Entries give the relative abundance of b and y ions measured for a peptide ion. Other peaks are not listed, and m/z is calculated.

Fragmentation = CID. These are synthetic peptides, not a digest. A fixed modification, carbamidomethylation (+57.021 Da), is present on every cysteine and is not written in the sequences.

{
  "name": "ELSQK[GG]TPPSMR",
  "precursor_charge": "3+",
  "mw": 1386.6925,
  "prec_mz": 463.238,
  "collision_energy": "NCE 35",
  "masses": [197.099,243.134,245.626,294.152,344.676,350.685,401.209,449.735,490.244,529.774,541.777,573.290,587.297,629.832,688.345,700.362,801.410],
  "heights": [20,30,20,919,130,10,270,50,320,20,20,100,999,10,30,10,90],
  "ion": ["y3^2","b2","y4^2","y5^2","y6^2","b5^2","b6^2","b7^2","y4","y8^2","b9^2","y9^2","y5","y10^2","y6","b5","b6"]
}

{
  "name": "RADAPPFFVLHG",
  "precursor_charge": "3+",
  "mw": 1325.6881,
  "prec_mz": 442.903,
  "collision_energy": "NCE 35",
  "masses": [213.098,228.146,256.135,286.663,304.661,326.182,343.172,360.197,378.195,408.724,414.210,425.251,451.730,457.250,501.264,511.262,550.282,557.806,572.319,585.801,626.335,719.388,755.383,816.440,902.452],
  "heights": [40,10,260,390,549,220,30,30,230,280,440,629,130,180,130,260,40,40,999,30,30,270,170,140,20],
  "ion": ["y2","b2","b5^2","y5^2","b6^2","y3","b3","y6^2","b7^2","y7^2","b4","y4","b8^2","y8^2","b9^2","b5","y10^2","b10^2","y5","y11^2","b11^2","y6","b7","y7","b8"]
}

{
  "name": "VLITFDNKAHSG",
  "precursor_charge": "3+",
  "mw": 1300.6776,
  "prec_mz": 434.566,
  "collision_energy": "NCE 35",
  "masses": [186.087,213.160,307.156,326.244,364.670,371.167,488.728,499.262,545.270,570.314,574.360,601.812],
  "heights": [10,130,40,10,90,100,110,10,999,20,519,100],
  "ion": ["y4^2","b2","y6^2","b3","y7^2","y4","y9^2","y5","y10^2","b10^2","b5","y11^2"]
}

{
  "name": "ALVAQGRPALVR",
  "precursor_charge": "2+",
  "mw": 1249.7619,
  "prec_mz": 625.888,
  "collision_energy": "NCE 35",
  "masses": [175.119,185.128,274.187,284.197,348.711,355.234,356.235,384.746,387.271,397.238,432.756,448.775,458.309,483.293,484.293,489.298,533.828,538.832,540.314,555.361,590.370,696.415,711.462,768.484,793.468,864.505,896.542,967.580,977.589,1066.648,1076.657],
  "heights": [20,70,60,200,10,90,30,90,60,30,30,60,60,50,120,80,140,100,50,939,70,480,20,70,100,110,30,20,220,10,999],
  "ion": ["y1","b2","y2","b3","b7^2","b4","y6^2","y7^2","y3","b8^2","b9^2","y8^2","y4","b5","y9^2","b10^2","y10^2","b11^2","b6","y5","y11^2","b7","y6","y7","b8","b9","y8","y9","b10","y10","b11"]
}

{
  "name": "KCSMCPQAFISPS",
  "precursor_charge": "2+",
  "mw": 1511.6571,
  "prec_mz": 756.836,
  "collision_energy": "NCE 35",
  "masses": [289.133,290.135,403.219,507.205,550.287,555.730,612.272,621.324,655.788,667.236,704.315,749.383,846.436,892.347,963.385,1006.466,1110.453,1137.507,1223.537,1224.539,1310.569,1384.569],
  "heights": [10,270,30,90,110,20,90,50,440,290,999,20,230,60,240,80,170,20,849,380,759,20],
  "ion": ["b2","y3","y4","b4","y5","b9^2","b10^2","y6","b11^2","b5","b12^2","y7","y8","b7","b8","y9","b9","y10","b10","y11","b11","y12"]
}

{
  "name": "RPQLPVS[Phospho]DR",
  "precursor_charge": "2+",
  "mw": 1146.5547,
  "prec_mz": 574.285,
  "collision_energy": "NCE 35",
  "masses": [175.119,248.156,254.161,290.146,296.682,327.136,346.216,382.220,383.678,429.715,447.708,457.144,487.229,495.304,496.234,556.213,592.357,653.265,691.425,766.349,894.408,973.450,991.461],
  "heights": [180,20,709,180,20,20,130,80,30,40,40,100,90,160,130,999,10,90,60,90,110,20,10],
  "ion": ["y1","b4^2","b2","y2","b5^2","y5^2","b6^2","b3","y6^2","b7^2","y7^2","y3","b8^2","b4","y8^2","y4","b5","y5","b6","y6","y7","b8","y8"]
}